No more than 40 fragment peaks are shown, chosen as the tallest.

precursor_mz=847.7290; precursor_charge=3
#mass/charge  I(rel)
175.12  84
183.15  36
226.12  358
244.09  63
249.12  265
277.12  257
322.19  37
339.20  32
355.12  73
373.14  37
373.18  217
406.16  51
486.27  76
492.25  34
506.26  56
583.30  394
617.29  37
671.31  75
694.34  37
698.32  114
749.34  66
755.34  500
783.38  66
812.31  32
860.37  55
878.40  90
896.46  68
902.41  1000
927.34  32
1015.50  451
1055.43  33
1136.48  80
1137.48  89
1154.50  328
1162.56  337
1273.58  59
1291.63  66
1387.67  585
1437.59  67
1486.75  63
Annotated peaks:
y7	902.41
y11	1387.67
y6	755.34
y8	1015.50
y4	583.30
PQ internal	226.12
y9	1162.56
b9	1154.50
a2	249.12
b2	277.12
PQF internal	373.18
y5	698.32
b9-H2O M+1	1137.48
y1	175.12
b9-H2O	1136.48
PQFI internal	486.27
DQ internal	244.09
y12	1486.75
y10-NH3	1273.58
YDKV internal	506.26
b3	406.16
y2	322.19
y11^2+	694.34
b8	1055.43
b6	812.31
b7	927.34
Possible identities:
  FEEDQYDKVPQFIFGDFNFR - 0.99
Theoretical neutral mass: 2540.1648 Da; Precursor mass error: +0.1 ppm; Backbone bonds with an ion: 14 of 19; Neutral mass: 2540.165 Da; Residues the ladder does not order: F1-E2, D4-Y6, P10-Q11, F17-N18

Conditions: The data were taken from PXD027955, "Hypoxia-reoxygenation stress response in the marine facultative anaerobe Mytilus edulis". This one is from Mytilus edulis. Digestive gland mitochondria; Pro-Q Diamond phosphoprotein enrichment; short SDS-PAGE, in-gel reduction, alkylation, trypsin digestion, StageTip cleanup; nano-LC reversed phase ESI-MS/MS on Q Exactive Plus, label-free. Conditions of this sample: material: digestive gland mitochondria; extract: phosphoprotein enrichment; treatment: hypoxia-reoxygenation (10 min anoxia, 15 min reoxygenation). Protease used: trypsin.